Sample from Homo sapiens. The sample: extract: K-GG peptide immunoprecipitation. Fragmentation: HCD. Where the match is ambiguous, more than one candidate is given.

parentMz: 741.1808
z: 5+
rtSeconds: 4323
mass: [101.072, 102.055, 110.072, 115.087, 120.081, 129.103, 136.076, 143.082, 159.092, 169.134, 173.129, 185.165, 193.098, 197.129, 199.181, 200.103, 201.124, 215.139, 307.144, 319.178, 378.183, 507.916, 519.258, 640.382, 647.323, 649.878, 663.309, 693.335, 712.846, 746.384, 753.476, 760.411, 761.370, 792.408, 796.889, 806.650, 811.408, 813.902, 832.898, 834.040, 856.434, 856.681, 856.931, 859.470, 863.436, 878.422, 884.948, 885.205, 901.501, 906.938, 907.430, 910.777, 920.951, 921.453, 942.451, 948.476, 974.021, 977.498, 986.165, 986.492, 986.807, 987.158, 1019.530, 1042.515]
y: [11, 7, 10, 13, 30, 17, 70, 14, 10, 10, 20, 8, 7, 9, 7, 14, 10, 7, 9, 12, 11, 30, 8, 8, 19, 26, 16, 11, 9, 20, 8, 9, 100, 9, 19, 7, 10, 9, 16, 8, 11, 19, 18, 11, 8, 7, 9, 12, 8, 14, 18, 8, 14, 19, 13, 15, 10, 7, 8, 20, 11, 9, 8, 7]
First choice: AAGFTAQVIILNHPGQISAGYAPVLDC[Carbamidomethyl]HTAHIAC[Carbamidomethyl]K, probability 0.99
Chemical formula: C164H257N47O47S2 | Precursor error: +1.9 ppm | Intensity explained: 60% | Backbone bonds with an ion: 16 of 34 | Protein match: Elongation factor 1-alpha 1 (EEF1A1, P68104) | Location: 337-371 | Measured neutral mass: 3700.868 Da | Order not shown by the fragments: F4-A6, Q7-V8, L11-Q16, I17-S18, L25-I32, C34-K35
Peaks accounted for: 307.144 y2+, 378.183 y3+, 663.309 y11++, 712.846 y12++, 761.370 y13++, 507.916 y13+++, 796.889 y14++, 878.422 y15++, 906.938 y16++, 942.451 y17++, 1042.515 y19++, 910.777 y25+++, 948.476 y26+++, 986.165 y27+++, 143.082 b2+, 200.103 b3+, 519.258 b6+, 746.384 b8+, 859.470 b9+, 974.021 b20++, 129.103 y1-H2O+, 115.087 a2+, 169.134 internal-PV-CO, 173.129 internal-IS-CO, 197.129 internal-PV, 201.124 internal-IS, 101.072 Imm-Q, 110.072 Imm-H, 120.081 Imm-F, 136.076 Imm-Y, 986.492 y27+++ isotope